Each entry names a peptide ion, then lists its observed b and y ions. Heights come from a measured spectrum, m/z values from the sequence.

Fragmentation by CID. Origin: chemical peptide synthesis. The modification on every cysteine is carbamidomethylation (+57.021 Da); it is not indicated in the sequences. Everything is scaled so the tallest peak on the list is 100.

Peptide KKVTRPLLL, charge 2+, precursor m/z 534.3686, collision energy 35
229.160 (0.3) [b4++] 245.186 (2.4) [y2] 257.197 (6.2) [b2] 306.216 (0.1) [y5++] 307.211 (0.1) [b5++] 355.737 (0.5) [b6++] 356.266 (4.4) [b3] 356.739 (4.4) [y6++] 358.270 (0.8) [y3] 406.274 (0.6) [y7++]
412.279 (6.3) [b7++] 455.323 (17.8) [y4] 457.313 (1.7) [b4] 468.821 (66.2) [b8++] 470.321 (100.0) [y8++] 611.424 (5.7) [y5] 613.414 (11.5) [b5] 710.467 (0.8) [b6] 712.472 (39.9) [y6] 811.540 (76.3) [y7]
823.551 (3.2) [b7] 936.635 (2.8) [b8] 939.635 (49.0) [y8]

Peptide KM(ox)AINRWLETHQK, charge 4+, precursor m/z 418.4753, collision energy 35
138.082 (0.2) [y3+++] 138.089 (0.2) [y2++] 147.113 (3.4) [y1] 171.764 (0.1) [y4+++] 174.091 (0.4) [b3++] 206.619 (7.7) [y3++] 230.633 (1.4) [b4++] 244.139 (0.5) [b6+++] 257.143 (100.0) [y4++] 275.171 (7.0) [y2]
276.138 (1.3) [b2] 287.655 (1.0) [b5++] 306.166 (0.8) [b7+++] 314.500 (0.5) [y7+++] 321.664 (1.2) [y5++] 347.175 (2.6) [b3] 365.705 (4.3) [b6++] 378.206 (2.8) [y6++] 404.548 (5.1) [y9+++] 412.230 (12.7) [y3]
442.242 (13.3) [y10+++] 458.745 (6.6) [b7++] 460.259 (6.5) [b4] 465.921 (14.8) [y11+++] 466.243 (14.8) [b11+++] 471.246 (2.7) [y7++] 508.930 (41.3) [b12+++] 513.278 (16.7) [y4] 514.933 (24.7) [y12+++] 515.287 (77.4) [b8++]
549.296 (4.5) [y8++] 574.302 (0.6) [b5] 579.808 (41.2) [b9++] 606.318 (17.3) [y9++] 630.332 (5.3) [b10++] 642.321 (7.6) [y5] 662.860 (12.1) [y10++] 698.861 (5.9) [b11++] 730.403 (0.3) [b6] 755.405 (1.7) [y6]
916.482 (0.1) [b7] 941.484 (0.2) [y7] 1029.566 (0.1) [b8]

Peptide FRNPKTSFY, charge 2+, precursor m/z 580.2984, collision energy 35
182.081 (5.2) [y1] 258.140 (0.4) [b4++] 304.177 (22.7) [b2] 322.187 (4.7) [b5++] 329.150 (35.3) [y2] 371.692 (0.2) [y6++] 372.711 (9.2) [b6++] 416.182 (15.4) [y3] 416.227 (15.4) [b7++] 418.220 (44.6) [b3]
428.714 (1.5) [y7++] 489.761 (95.7) [b8++] 506.764 (3.7) [y8++] 515.273 (7.4) [b4] 517.229 (8.5) [y4] 643.367 (100.0) [b5] 645.324 (5.3) [y5] 742.377 (20.4) [y6] 744.415 (26.1) [b6] 831.447 (19.7) [b7]
856.420 (8.8) [y7] 978.516 (5.2) [b8] 1012.521 (0.3) [y8]